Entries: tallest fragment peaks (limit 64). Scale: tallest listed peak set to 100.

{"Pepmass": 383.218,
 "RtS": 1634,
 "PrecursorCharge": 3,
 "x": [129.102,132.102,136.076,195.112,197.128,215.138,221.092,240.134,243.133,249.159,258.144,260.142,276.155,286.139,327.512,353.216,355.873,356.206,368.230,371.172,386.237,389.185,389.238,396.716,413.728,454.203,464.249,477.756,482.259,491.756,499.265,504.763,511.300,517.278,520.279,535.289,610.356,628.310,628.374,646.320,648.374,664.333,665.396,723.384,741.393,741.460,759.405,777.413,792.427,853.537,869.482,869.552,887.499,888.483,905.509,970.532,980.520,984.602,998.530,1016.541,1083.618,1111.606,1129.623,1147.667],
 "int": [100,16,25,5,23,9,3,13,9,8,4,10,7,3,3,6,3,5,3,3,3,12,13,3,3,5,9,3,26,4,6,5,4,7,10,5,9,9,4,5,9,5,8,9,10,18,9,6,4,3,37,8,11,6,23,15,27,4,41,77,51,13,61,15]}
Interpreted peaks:
132.102,y1
215.138,a2
243.133,b2
353.216,b3-H2O
368.230,int(KEK-H2O)
371.172,int(EKM-H2O)
386.237,int(KEK)
389.185,int(EKM)
389.238,y3
482.259,b4-H2O
517.278,int(KEKM)
520.279,y4
610.356,b5-H2O
648.374,y5
741.393,b6-H2O
759.405,b6
777.413,y6
869.482,b7-H2O
887.499,b7
888.483,y7-NH3
905.509,y7
998.530,b8-H2O
1016.541,b8
Peptide call: ELKEKMKEL (confidence 99%)
Elemental formula: C50H90N12O16S
Monoisotopic mass: 1146.6318 Da
Share of listed intensity explained: 41%
Backbone bonds with an ion: 7 of 8
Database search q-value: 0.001
Order not shown by the fragments: E1-L2

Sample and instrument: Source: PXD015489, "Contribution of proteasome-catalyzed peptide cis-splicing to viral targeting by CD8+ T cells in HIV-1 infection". Sample origin: Homo sapiens. Sample details: strain: C8166; material: T cell line cells; treatment: HIV-1 IIIB infection; extract: HLA class I-bound peptides (W6/32 immunoprecipitation). A protease was not used on the sample before the peptides were measured. Run on Orbitrap Fusion Lumos.